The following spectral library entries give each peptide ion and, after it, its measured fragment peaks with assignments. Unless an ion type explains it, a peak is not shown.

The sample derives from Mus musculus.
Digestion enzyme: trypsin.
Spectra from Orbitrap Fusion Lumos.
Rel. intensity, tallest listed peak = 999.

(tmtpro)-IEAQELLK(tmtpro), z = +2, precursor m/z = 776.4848
305.214 622 intact tag
329.145 21 int EAQ
390.303 144 a1
418.298 306 b1
451.319 999 y1
519.347 22 a2
547.342 191 b2
564.403 158 y2
590.381 17 a3
618.378 129 b3
677.486 124 y3
718.442 38 a4
746.435 151 b4
788.518 20 y4-H2O
806.529 101 y4
847.483 41 a5
875.477 274 b5
917.561 26 y5-NH3
934.589 49 y5
960.565 35 a6
988.561 212 b6
1005.623 82 y6
1101.645 132 b7
1116.660 17 y7-H2O
1134.666 93 y7
Confidence: confident

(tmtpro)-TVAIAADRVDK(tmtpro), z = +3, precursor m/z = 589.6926
305.214 558 intact tag
406.263 279 b1
451.320 999 y1
505.331 177 b2
548.374 402 a3
566.348 263 y2
576.368 505 b3
665.414 157 y3
689.452 278 b4
760.492 141 b5
821.518 474 y4
946.549 258 b7
1061.592 89 y7-NH3
1078.619 107 y7
1102.655 86 b8
1262.740 146 y9
1316.749 563 b10
1361.812 100 y10
Confidence: confident

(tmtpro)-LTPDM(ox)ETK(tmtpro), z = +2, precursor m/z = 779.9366
305.214 552 intact tag
390.304 337 a1
418.299 999 b1
451.320 477 y1
491.353 127 a2
519.347 828 b2
535.345 59 y2-NH3
552.368 372 y2
681.409 147 y3
731.427 354 b4
764.448 372 y4-CH4SO
828.446 84 y4
879.473 81 y5-CH4SO
976.528 904 y6-CH4SO
1040.528 244 y6
1044.558 88 b7-CH4SO
1077.575 254 y7-CH4SO
1141.574 85 y7
Confidence: confident

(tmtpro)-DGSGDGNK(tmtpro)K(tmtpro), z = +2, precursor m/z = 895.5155
305.214 456 intact tag
420.241 623 b1
451.319 439 y1
527.846 189 y4 2+
564.297 172 b3
736.343 684 b5
883.622 392 y2
1054.687 999 y4
1339.709 214 b8
1370.787 798 y8
Confidence: probable

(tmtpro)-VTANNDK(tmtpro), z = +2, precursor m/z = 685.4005
305.214 630 intact tag
376.287 470 a1
404.282 999 b1
451.319 822 y1
477.334 32 a2
505.330 328 b2
558.357 47 b3-H2O
566.346 199 y2
576.367 228 b3
680.389 206 y3
690.410 271 b4
776.461 33 a5
777.410 35 y4-NH3
794.431 321 y4
804.452 134 b5
865.468 198 y5
902.450 56 b6-NH3
919.478 590 b6
949.496 77 y6-NH3
966.516 578 y6
Confidence: confident